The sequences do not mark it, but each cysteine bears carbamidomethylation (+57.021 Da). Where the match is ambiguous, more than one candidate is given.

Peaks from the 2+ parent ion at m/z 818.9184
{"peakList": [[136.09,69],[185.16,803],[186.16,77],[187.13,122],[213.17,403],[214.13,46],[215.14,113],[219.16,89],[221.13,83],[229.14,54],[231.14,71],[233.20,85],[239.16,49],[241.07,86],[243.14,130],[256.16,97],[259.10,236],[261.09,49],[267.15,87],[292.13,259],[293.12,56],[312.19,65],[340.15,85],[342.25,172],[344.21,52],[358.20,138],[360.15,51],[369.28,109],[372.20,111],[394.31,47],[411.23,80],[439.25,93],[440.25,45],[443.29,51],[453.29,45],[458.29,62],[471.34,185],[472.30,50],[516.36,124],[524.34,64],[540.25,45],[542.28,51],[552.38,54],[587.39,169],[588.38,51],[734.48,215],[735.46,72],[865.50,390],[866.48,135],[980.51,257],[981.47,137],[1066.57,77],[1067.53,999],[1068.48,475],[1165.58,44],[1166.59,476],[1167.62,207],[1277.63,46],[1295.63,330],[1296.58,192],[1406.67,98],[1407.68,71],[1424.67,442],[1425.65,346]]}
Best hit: VIEEVSDMFAFIAR(+10)
Reliability: firm, 99%
Chemical formula: C68[13C]6H115N13[15N]4O22S | Precursor error: +1.0 ppm | Bonds covered: 11 of 13 | From protein: Prolyl endopeptidase (PREP, P48147) | Taxon: Homo sapiens | Measured neutral mass: 1635.822 Da
Ions assigned: {"y9": 1067.53, "y1 or a2": 185.16, "y10": 1166.59, "y9 iso1": 1068.48, "y12": 1424.67, "b2": 213.17, "y7": 865.50, "y12 iso1": 1425.65, "y11": 1295.63, "y8": 980.51, "y6": 734.48, "y10 iso1": 1167.62, "y11 iso1": 1296.58, "b4": 471.34, "b3": 342.25, "y5": 587.39, "y8 iso1": 981.47, "y7 iso1": 866.48, "y4": 516.36, "y3": 369.28, "y12-H2O": 1406.67, "y2": 256.16, "y6 iso1": 735.46, "b5-H2O": 552.38, "a4": 443.29, "a5": 542.28, "y5 iso1": 588.38, "b4 iso1": 472.30, "y2-NH3": 239.16, "y11-H2O": 1277.63, "b4-H2O": 453.29}

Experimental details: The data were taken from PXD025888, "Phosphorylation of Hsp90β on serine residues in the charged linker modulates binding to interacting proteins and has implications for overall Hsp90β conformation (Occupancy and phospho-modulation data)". Taxon: Homo sapiens. Recorded on Orbitrap Fusion. Fragment masses are of low resolution, good to about 0.5 m/z.